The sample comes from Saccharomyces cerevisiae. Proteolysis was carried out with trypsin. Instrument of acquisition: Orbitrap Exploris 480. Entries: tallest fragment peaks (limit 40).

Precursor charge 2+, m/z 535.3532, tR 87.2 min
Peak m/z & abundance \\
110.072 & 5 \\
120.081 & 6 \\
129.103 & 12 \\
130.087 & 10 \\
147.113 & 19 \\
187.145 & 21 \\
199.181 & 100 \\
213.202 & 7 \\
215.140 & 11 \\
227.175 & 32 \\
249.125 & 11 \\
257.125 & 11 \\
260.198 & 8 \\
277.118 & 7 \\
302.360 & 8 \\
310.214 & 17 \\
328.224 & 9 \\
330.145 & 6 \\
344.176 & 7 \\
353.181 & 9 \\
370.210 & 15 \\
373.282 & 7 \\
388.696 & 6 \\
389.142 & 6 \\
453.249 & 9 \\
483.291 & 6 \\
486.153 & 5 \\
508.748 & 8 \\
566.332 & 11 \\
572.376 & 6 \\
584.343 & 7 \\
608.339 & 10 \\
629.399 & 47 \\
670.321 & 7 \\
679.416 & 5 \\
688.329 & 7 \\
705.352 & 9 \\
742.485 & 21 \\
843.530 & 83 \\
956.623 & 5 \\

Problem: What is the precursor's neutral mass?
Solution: Mass (neutral) 1068.692 Da, computed as (m/z − 1.00728) × 2.

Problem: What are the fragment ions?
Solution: 147.113 = y1 +K, 260.198 = y2 +L, 373.282 = y3 +L, 572.376 = y5 +AQ, 629.399 = y6 +G, 742.485 = y7 +I, 843.530 = y8 +T, 956.623 = y9 +I, 227.175 = b2 +II, 328.224 = b3 +T, 129.103 = y1-H2O, 130.087 = y1-NH3, 310.214 = b3-H2O, 679.416 = b7-H2O, 199.181 = a2, 187.145 = IT-CO internal, 215.140 = IT internal, 257.125 = GAQ internal, 370.210 = IGAQ internal

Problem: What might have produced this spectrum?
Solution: IITIGAQLLK (99%)

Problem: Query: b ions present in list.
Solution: b2 and b3.

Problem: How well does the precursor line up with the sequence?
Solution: theoretical_mz=535.3526; error=+1.1 ppm.

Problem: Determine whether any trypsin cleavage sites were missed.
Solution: There are none.